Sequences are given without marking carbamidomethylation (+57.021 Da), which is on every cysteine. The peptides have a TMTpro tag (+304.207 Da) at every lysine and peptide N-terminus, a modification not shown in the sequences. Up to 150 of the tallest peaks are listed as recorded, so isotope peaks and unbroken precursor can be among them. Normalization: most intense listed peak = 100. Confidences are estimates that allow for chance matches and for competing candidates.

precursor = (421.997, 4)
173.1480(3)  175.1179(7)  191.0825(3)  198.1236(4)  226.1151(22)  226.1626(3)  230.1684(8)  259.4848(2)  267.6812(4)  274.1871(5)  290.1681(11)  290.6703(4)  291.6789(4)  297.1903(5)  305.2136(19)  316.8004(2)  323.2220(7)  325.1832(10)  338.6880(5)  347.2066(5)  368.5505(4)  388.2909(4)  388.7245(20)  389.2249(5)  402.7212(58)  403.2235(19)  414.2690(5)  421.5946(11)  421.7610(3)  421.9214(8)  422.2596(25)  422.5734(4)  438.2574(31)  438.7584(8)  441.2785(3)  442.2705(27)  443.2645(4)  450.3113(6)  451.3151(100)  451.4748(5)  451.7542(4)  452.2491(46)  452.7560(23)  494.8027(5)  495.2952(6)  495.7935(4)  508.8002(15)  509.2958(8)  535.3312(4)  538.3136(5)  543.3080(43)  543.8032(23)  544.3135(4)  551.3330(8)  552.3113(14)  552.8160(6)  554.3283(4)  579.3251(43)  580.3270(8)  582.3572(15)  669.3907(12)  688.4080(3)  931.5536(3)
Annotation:
y1	451.3151
y1^2	226.1626
y2	582.3572
y2^2	291.6789
y3	669.3907
y5^2	441.2785
b1	442.2705
b2	579.3251
b2^2	290.1681
b3^2	338.6880
b4^2	402.7212
b5^2	452.2491
b6^2	508.8002
b7^2	552.3113
b7^3	368.5505
b7-H2O^2	543.3080
a1	414.2690
a2	551.3330
internal PQ-CO	198.1236
internal PQ	226.1151
internal PQV	325.1832
cleaved tag	305.2136
b2^2 isotope	290.6703
b4^2 isotope	403.2235
b7^2 isotope	552.8160
b2 isotope	580.3270
Putative IDs:
* HHPQVLSMK (0.99)
Modifications: only the fixed ones
Molecular formula: C63[13C]14H127N17[15N]4O18S
Calculated monoisotopic mass: 1683.9740 Da
Intensity explained: 65%
Bonds covered: 8 of 8
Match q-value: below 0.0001
Neutral mass: 1683.959 Da
Stretches of unproven order: none

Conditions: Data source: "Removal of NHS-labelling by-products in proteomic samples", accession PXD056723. The study's record names Homo sapiens and Bos taurus. Sample details: strain: Expi293; material: cell line tryptic peptides; treatment: Tris quench. enzyme=trypsin. Instrument: Orbitrap Ascend, HCD.